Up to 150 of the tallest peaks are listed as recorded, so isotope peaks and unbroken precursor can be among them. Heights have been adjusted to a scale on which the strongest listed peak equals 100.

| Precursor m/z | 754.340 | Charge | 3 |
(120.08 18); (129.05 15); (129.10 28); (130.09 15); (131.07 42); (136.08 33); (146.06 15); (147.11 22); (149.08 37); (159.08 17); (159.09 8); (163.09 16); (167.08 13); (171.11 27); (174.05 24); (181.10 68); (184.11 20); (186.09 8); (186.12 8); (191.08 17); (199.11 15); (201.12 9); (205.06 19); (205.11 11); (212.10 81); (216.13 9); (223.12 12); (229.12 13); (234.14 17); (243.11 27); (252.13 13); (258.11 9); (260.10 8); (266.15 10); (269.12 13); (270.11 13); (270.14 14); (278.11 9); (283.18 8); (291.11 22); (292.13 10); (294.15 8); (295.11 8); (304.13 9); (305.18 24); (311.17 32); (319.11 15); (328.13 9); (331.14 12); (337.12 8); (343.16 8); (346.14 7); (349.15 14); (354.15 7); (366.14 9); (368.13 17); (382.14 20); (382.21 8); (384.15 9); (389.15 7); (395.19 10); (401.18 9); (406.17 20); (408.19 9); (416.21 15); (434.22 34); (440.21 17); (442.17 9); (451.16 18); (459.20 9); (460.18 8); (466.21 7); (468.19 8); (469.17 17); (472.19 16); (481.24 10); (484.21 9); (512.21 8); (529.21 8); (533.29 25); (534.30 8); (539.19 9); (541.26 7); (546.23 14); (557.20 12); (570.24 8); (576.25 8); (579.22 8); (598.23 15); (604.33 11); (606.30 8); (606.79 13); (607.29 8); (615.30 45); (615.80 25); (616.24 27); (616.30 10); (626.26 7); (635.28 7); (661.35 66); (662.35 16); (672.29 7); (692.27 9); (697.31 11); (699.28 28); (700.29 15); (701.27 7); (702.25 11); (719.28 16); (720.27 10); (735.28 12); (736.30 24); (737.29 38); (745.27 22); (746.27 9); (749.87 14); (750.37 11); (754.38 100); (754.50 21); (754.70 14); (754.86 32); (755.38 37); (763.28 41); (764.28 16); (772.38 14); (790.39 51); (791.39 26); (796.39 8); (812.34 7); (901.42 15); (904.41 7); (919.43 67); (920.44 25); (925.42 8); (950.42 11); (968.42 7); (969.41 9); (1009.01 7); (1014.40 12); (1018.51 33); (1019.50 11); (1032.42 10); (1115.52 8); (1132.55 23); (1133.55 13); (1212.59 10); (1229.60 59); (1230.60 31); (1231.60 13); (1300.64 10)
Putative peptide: M(ox)GYTFM(ox)PTAPNVEEGAVEASK
Reliability: 99%
Formula: C97H149N23O35S2
Intensity explained: 59%
Backbone bonds with an ion: 18 of 20
Observed mass: 2259.998 Da
Fragment matches:
  212.10 int PN
  181.10 int PT-H2O
  919.43 y9
  661.35 y7
  1229.60 y12
  790.39 y8
  615.30 y12(2+)
  763.28 b6
  434.22 y4
  136.08 Y immonium
  1018.51 y10
  311.17 int PNV
  1230.60 y12 isotope
  699.28 b6-CH4SO
  129.10 y1-H2O
  171.11 int AV
  616.24 b5
  791.39 y8 isotope
  615.80 y12(2+) isotope
  533.29 y5
  920.44 y9 isotope
  305.18 y3
  1132.55 y11
  147.11 y1
  745.27 b6-H2O
  184.11 int PN-CO
  205.06 b2
  451.16 b4-H2O
  120.08 F immonium
  368.13 b3
  469.17 b4
  234.14 y2
  440.21 int PNVE
  159.08 int AS
  764.28 b6 isotope
  662.35 y7 isotope
  598.23 b5-H2O
  700.29 b6-CH4SO isotope
  416.21 y4-H2O
  130.09 y1-NH3
  199.11 int PT
  901.42 y9-H2O
  270.14 int PTA
  772.38 y8-H2O
  749.87 y15(2+)
  229.12 int VE
  252.13 int PTA-H2O
  1133.55 y11 isotope
  1231.60 y12 2nd isotope
  606.79 y12-NH3(2+)
  735.28 a6
  1014.40 b9-H2O
  604.33 y6
  750.37 y15(2+) isotope
  1300.64 y13
  481.24 int PTAPN
  1032.42 b9
  616.30 y12(2+) 2nd isotope
  328.13 int M(ox)PT-H2O
  258.11 int EGA
  746.27 b6-H2O isotope
  216.13 y2-H2O
  201.12 int VE-CO
  304.13 b3-CH4SO
  607.29 y12-NH3(2+) isotope
  382.21 int APNV
  343.16 int NVE
  1115.52 y11-NH3
  295.11 int FM(ox)
  606.30 y12-H2O(2+)
  534.30 y5 isotope
  346.14 int M(ox)PT
  968.42 b9-CH4SO

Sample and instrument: Material from Marchantia polymorpha was analysed. Digestion: trypsin. The instrument in this experiment was Orbitrap Exploris 480; ions were fragmented by HCD.